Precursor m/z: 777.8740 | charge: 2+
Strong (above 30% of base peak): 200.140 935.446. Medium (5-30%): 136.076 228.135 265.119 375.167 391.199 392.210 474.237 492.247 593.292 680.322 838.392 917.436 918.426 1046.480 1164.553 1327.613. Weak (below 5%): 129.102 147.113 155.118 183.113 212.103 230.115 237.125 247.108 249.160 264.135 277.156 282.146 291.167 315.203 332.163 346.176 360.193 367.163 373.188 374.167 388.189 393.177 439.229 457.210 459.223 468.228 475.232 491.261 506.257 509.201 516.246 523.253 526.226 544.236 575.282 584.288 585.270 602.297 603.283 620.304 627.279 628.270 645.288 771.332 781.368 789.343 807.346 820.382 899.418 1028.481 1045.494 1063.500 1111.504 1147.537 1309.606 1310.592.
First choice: NLYTQPGTSSNTGSK
ID confidence: 99%
Elemental formula: C64H103N19O26 | Calculated monoisotopic mass: 1553.7322 Da | Error: +0.8 ppm | Bonds covered: 12 of 14 | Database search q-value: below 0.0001 | Species: Gibberella zeae | Precursor neutral mass: 1553.733 Da | Order not fixed by the main ion series: N1-L2, G13-S14
Peak assignments: 129.102 = y1-H2O; 136.076 = Imm-Y; 147.113 = y1; 200.140 = a2; 212.103 = int TQ-H2O; 228.135 = b2; 230.115 = int TQ; 237.125 = int YT-CO; 247.108 = int YT-H2O; 249.160 = int LY-CO; 265.119 = int YT; 277.156 = int LY; 291.167 = y3; 373.188 = b3-H2O; 374.167 = b3-NH3; 375.167 = int YTQ-H2O; 391.199 = b3; 392.210 = y4; 393.177 = int YTQ; 459.223 = y10-H2O^2+; 468.228 = y10^2+; 474.237 = b4-H2O; 492.247 = b4; 506.257 = y5; 523.253 = y11-H2O^2+; 544.236 = int PGTSSN; 575.282 = y6-H2O; 593.292 = y6; 602.297 = b5-H2O; 603.283 = b5-NH3; 620.304 = b5; 680.322 = y7; 781.368 = y8; 820.382 = y9-H2O; 838.392 = y9; 917.436 = y10-H2O; 918.426 = y10-NH3; 935.446 = y10; 1045.494 = y11-H2O; 1046.480 = y11-NH3; 1063.500 = y11; 1147.537 = y12-NH3; 1164.553 = y12; 1309.606 = y13-H2O; 1310.592 = y13-NH3; 1327.613 = y13

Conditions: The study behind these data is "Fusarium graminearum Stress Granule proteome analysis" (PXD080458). Sample source (organism): Fusarium graminearum. Conditions of this sample: extract: stress granule-enriched fraction. The peptides result from digestion with trypsin. Instrument of acquisition: Q Exactive.